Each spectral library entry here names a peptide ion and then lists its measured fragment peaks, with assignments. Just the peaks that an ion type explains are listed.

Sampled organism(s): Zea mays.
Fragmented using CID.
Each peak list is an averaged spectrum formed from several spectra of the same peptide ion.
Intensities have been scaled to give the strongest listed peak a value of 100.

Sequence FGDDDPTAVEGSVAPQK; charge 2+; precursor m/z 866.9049
```text
372.217 (59) [y3]
435.142 (17) [b4]
443.251 (26) [y4]
550.169 (100) [b5]
592.311 (22) [y12++]
647.217 (12) [b6]
686.374 (41) [y7]
748.265 (22) [b7]
815.414 (85) [y8]
819.305 (31) [b8]
914.482 (44) [y9]
918.371 (32) [b9]
985.519 (22) [y10]
1086.569 (14) [y11]
1183.616 (46) [y12]
```
Reliability: very high, 99%

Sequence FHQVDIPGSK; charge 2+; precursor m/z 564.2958
```text
285.129 (35) [b2]
343.156 (8) [internal-QVD]
388.211 (72) [y4]
413.188 (12) [b3]
490.756 (51) [y9++]
501.294 (32) [y5]
555.282 (9) [parent-H2O++]
555.777 (69) [parent-NH3++]
609.267 (7) [b5-H2O]
616.324 (22) [y6]
627.283 (21) [b5]
715.391 (41) [y7]
740.361 (32) [b6]
843.446 (100) [y8]
894.437 (7) [b8]
```
Reliability: very high, 99%

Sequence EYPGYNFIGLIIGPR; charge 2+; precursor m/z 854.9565
```text
265.113 (4) [a2]
293.108 (3) [b2]
329.188 (6) [y3]
432.184 (6) [internal-PGYN]
442.272 (6) [y4]
447.182 (2) [b4]
555.354 (6) [y5]
579.249 (6) [internal-PGYNF]
692.331 (6) [internal-PGYNFI]
700.384 (5) [y13-NH3++]
708.894 (100) [y13++]
725.457 (30) [y7]
790.424 (5) [y14++]
790.927 (5) [y14++ M+1]
838.540 (19) [y8]
846.427 (5) [parent-NH3++]
853.342 (4) [b7-H2O]
871.354 (3) [b7]
872.357 (3) [b7 M+1]
984.438 (4) [b8]
985.609 (11) [y9]
1099.650 (10) [y10]
```
Reliability: very high, 99%

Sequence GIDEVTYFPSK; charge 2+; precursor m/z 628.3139
```text
217.078 (4) [internal-DE-CO]
245.072 (12) [internal-DE]
286.134 (14) [b3]
331.191 (47) [y3]
344.138 (7) [internal-DEV]
387.181 (9) [a4]
415.175 (19) [b4]
445.187 (5) [internal-DEVT]
478.258 (34) [y4]
486.248 (9) [a5]
496.234 (4) [b5-H2O]
514.242 (8) [b5]
615.289 (5) [b6]
619.299 (7) [parent-H2O++]
641.320 (33) [y5]
742.366 (100) [y6]
760.339 (5) [b7-H2O]
841.433 (55) [y7]
970.475 (25) [y8]
1067.489 (6) [y9-H2O]
1085.500 (60) [y9]
```
Reliability: very high, 99%

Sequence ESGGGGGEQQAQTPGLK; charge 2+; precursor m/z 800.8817
```text
414.264 (100) [y4]
484.167 (11) [b7-H2O]
515.310 (62) [y5]
613.207 (17) [b8-H2O]
631.225 (10) [b8]
635.811 (8) [y13++]
643.369 (27) [y6]
692.836 (23) [y15++]
693.343 (31) [y15++ M+1]
714.402 (48) [y7]
736.351 (10) [y16++]
736.854 (17) [y16++ M+1]
741.266 (11) [b9-H2O]
791.864 (50) [parent-H2O++]
842.460 (42) [y8]
869.322 (16) [b10-H2O]
887.334 (10) [b10]
940.362 (19) [b11-H2O]
958.375 (16) [b11]
970.521 (34) [y9]
1099.564 (7) [y10]
1156.575 (10) [y11]
1187.474 (10) [b13]
1213.592 (11) [y12]
```
Reliability: very high, 99%